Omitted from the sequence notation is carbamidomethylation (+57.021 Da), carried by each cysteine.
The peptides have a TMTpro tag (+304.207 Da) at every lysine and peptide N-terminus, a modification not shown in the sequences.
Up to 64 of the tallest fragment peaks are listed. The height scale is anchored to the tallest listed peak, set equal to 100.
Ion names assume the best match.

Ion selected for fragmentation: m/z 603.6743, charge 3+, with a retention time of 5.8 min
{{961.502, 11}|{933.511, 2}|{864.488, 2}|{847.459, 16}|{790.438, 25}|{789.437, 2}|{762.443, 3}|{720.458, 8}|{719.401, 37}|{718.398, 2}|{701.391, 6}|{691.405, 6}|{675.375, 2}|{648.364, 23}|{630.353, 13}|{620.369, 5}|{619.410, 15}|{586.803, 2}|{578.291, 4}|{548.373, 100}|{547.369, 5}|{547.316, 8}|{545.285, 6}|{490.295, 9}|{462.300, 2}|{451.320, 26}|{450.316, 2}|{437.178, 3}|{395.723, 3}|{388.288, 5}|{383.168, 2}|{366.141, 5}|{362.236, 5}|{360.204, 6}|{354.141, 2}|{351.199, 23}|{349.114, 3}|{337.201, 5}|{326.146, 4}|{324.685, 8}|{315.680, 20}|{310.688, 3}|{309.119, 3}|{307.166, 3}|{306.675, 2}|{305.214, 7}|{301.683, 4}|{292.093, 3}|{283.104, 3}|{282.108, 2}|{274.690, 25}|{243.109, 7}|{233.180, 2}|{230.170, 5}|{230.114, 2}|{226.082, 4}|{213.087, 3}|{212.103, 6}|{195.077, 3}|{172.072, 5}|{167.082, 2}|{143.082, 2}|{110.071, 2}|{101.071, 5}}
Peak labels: y1 (451.320), y2 (548.373), y2 2+ (274.690), y3 (619.410), y4 (720.458), b1 (362.236), b2 (490.295), b3 (547.316), b4 (648.364), b5 (719.401), b6 (790.438), b7 (847.459), b8 (961.502), b4-H2O (630.353), b5-H2O (701.391), a2 (462.300), a4 (620.369), a5 (691.405), a6 (762.443), a8 (933.511), internal-AA (143.082), internal-GN (172.072), internal-QT-H2O (212.103), internal-QT (230.114), internal-NQ (243.109), immonium Q (101.071), intact tag (305.214)
Likeliest peptide: GQGTAAGNQTAPK
How sure: high, 99%
Modified residues: only the fixed ones; Monoisotopic mass: 1808.0038 Da; Explained intensity: 70%; Bond coverage: 12 of 12; Protein's organism: Mus musculus

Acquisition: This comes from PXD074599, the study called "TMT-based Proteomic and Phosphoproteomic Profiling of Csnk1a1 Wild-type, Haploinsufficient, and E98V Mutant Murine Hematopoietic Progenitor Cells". The sample is from Mus musculus. The sample: material: hematopoietic progenitor cells; extract: total proteome; mixed genotypes: Csnk1a1 wild type, heterozygous floxed, haploinsufficient, E98V mutant; fraction: 28. Enzyme used for proteolysis: trypsin. Fragmentation was carried out by HCD, with Orbitrap Exploris 480 as the instrument.